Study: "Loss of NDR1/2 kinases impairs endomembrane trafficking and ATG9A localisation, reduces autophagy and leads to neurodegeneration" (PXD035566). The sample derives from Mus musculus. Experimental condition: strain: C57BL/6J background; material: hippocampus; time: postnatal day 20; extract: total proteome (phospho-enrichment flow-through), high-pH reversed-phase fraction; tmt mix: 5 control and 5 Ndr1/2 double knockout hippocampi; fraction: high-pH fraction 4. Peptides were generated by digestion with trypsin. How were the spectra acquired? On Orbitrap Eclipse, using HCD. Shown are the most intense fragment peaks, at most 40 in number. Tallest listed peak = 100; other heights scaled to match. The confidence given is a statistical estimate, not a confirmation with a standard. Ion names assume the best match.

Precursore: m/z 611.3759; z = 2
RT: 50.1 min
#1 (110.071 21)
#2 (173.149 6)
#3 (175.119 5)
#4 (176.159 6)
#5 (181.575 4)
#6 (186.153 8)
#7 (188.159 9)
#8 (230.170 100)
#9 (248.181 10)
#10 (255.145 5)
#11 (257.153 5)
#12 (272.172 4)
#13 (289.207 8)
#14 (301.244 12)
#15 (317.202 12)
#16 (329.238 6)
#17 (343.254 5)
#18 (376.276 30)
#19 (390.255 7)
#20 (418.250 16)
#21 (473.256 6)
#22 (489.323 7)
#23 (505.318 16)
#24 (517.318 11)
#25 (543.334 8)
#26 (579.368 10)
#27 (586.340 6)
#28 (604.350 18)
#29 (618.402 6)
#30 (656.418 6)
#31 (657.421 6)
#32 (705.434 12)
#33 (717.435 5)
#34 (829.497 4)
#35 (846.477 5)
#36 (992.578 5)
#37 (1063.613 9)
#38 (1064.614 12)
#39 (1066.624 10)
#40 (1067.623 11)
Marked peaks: 376.276 (y1) | 505.318 (y2) | 618.402 (y3) | 705.434 (y4) | 317.202 (b1) | 418.250 (b2) | 517.318 (b3) | 604.350 (b4) | 717.435 (b5) | 846.477 (b6) | 586.340 (b4-18) | 289.207 (a1) | 390.255 (a2) | 489.323 (a3) | 230.170 (intact tag)
Candidate: (tmt)-STVSIEK(tmt)
How sure: 99%
Modifications: a TMT 6/10/11-plex tag on the N-terminus and a TMT 6/10/11-plex tag on K7 | Formula: C48[13C]8H98N10[15N]2O17 | Cleavages seen: 6 of 6 | Protein: Protein FAM185A (Fam185a, Q7TPD2) | Protein's organism: Mus musculus | Observed mass: 1220.737 Da | Stretches of unproven order: none